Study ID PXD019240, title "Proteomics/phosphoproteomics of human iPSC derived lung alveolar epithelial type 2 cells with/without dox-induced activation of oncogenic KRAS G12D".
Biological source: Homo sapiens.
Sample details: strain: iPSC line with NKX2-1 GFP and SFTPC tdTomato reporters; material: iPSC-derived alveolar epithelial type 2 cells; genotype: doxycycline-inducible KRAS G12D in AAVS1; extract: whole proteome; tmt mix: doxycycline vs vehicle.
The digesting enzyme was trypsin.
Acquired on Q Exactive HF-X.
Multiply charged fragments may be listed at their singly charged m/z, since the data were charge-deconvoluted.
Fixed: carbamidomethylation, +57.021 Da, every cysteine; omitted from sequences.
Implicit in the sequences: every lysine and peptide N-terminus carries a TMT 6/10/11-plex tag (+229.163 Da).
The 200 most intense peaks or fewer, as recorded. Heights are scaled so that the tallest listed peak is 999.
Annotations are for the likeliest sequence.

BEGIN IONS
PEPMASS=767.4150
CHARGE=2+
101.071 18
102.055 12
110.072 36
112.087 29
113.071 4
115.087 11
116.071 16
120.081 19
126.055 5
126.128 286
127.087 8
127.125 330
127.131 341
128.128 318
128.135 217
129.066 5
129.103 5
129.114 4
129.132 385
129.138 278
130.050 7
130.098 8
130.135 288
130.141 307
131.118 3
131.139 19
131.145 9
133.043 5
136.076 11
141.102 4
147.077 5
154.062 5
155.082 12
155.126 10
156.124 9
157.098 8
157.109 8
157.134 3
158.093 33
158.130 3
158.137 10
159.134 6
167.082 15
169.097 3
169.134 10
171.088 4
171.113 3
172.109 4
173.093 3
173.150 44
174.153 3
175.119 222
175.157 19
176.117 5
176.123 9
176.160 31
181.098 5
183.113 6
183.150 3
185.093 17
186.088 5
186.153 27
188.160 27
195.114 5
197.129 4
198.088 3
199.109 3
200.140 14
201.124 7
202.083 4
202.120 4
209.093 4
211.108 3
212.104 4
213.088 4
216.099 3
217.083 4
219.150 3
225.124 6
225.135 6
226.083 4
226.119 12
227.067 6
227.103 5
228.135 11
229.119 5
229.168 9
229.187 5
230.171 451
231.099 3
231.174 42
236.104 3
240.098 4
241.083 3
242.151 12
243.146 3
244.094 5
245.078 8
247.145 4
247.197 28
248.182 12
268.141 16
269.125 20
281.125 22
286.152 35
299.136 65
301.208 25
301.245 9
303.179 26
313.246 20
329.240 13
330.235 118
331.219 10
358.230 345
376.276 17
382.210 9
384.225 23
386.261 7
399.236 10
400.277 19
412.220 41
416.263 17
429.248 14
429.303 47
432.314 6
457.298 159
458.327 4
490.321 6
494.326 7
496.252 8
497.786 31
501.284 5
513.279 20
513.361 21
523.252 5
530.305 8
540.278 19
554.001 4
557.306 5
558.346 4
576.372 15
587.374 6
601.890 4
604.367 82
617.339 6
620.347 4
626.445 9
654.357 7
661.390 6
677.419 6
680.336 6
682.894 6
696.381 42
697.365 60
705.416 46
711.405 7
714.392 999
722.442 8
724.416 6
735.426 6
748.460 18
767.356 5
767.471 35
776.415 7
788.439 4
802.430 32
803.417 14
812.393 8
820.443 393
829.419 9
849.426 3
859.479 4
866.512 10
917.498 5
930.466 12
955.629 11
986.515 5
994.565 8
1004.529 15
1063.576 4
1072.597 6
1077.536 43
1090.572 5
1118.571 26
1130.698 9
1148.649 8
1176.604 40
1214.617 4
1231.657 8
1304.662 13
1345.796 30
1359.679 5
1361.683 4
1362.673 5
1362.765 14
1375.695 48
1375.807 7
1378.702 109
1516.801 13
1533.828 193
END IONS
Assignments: y1 = 175.119, y2 = 303.179, y3 = 416.263, y4 = 530.305, y5 = 617.339, y6 = 714.392, y7 = 829.419, y8 = 930.466, y9 = 1077.536, y10 = 1176.604, b1 = 358.230, b2 = 457.298, b3 = 604.367, b4 = 705.416, b5 = 820.443, b6 = 917.498, b7 = 1004.529, b8 = 1118.571, b9 = 1231.657, y1-H2O = 157.109, y1-NH3 = 158.093, y2-NH3 = 286.152, y3-NH3 = 399.236, y4-NH3 = 513.279, y6-H2O = 696.381, y6-NH3 = 697.365, y7-NH3 = 812.393, b5-H2O = 802.430, b5-NH3 = 803.417, b7-H2O = 986.515, a1 = 330.235, a2 = 429.303, a3 = 576.372, a4 = 677.419, a8 = 1090.572, parent = 1533.828, internal-PS-CO = 157.098, internal-PS-H2O = 167.082, internal-PS = 185.093, internal-NL-CO = 200.140, internal-SN = 202.083, internal-DP = 213.088, internal-TD = 217.083, internal-VF-CO = 219.150, internal-NL = 228.135, internal-LQ = 242.151, internal-VF = 247.145, internal-PSN-H2O = 281.125, internal-PSN = 299.136, internal-PSNL = 412.220, internal-PSNLQ = 540.278, Q immonium = 101.071, R-NH3 immonium = 112.087, F immonium = 120.081, R immonium = 129.114, whole tag = 230.171, tag reporter = 126.128, tag reporter = 127.125, tag reporter = 127.131, tag reporter = 128.128, tag reporter = 128.135, tag reporter = 129.132, tag reporter = 129.138, tag reporter = 130.135, tag reporter = 130.141, tag reporter = 131.139, tag reporter = 131.145, y1 iso1 = 176.123, whole tag iso1 = 231.174
Best candidate: QVFTDPSNLQR
ID confidence: almost certain
Alternatives: none
Mods: only the fixed ones; Monoisotopic mass: 1532.8150 Da; Precursor error: +0.3 ppm; Matched intensity: 83%; From protein: Isoform 4 of Histone-lysine N-methyltransferase MECOM (MECOM, Q03112-4); Residues: 203-213; Taxon: Homo sapiens